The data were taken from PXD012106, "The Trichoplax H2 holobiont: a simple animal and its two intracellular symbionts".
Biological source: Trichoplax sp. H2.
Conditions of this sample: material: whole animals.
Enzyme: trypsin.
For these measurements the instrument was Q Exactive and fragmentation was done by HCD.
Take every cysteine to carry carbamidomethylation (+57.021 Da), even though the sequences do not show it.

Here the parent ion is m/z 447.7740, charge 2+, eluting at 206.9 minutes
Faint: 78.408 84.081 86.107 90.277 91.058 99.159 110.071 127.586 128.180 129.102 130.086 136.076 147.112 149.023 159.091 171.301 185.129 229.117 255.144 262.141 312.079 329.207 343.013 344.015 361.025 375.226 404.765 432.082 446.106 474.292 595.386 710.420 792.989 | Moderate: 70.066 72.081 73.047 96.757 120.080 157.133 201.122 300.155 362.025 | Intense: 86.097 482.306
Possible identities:
* ALDIPLPR - 85%
Modifications: none | Observed mass: 893.533 Da | Stretches of unproven order: A1-L2, P5-R8
Annotated peaks:
- 70.066: immonium P
- 86.097: immonium L/I
- 157.133: a2
- 185.129: b2
- 201.122: int LD-CO
- 229.117: int LD
- 255.144: y2-NH3
- 300.155: b3
- 482.306: y4
- 595.386: y5
- 710.420: y6